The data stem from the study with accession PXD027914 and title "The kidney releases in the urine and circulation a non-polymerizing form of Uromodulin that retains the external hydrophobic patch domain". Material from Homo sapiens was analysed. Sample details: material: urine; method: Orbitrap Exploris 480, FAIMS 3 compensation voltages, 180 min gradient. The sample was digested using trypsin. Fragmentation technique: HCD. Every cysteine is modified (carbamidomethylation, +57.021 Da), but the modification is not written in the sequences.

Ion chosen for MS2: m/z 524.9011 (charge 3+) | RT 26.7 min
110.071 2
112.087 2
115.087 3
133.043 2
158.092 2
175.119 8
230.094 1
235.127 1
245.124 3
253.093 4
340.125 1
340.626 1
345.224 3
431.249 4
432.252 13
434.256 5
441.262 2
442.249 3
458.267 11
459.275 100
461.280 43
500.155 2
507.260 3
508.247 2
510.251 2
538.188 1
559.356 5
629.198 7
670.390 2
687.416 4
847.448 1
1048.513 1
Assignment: N(+0.98)HSCEPCQTLAVR
ID confidence: very high
Molecular formula: C62H101N21O23S2
Monoisotopic mass: 1571.6821 Da
Source protein: Coagulation factor XII (F12, P00748)
Protein positions: 433-445
Protein's organism: Homo sapiens
Measured neutral mass: 1571.681 Da
Stretches of unproven order: N1-H2, T9-L10, A11-V12
Labelled peaks: {"immonium H": 110.071, "immonium R-17": 112.087, "immonium C(cam)": 133.043, "y1-17": 158.092, "y1": 175.119, "b2": 253.093, "b3": 340.125, "y3": 345.224, "b4": 500.155, "y5": 559.356, "b5": 629.198, "y6-17": 670.390, "y6": 687.416, "y7": 847.448}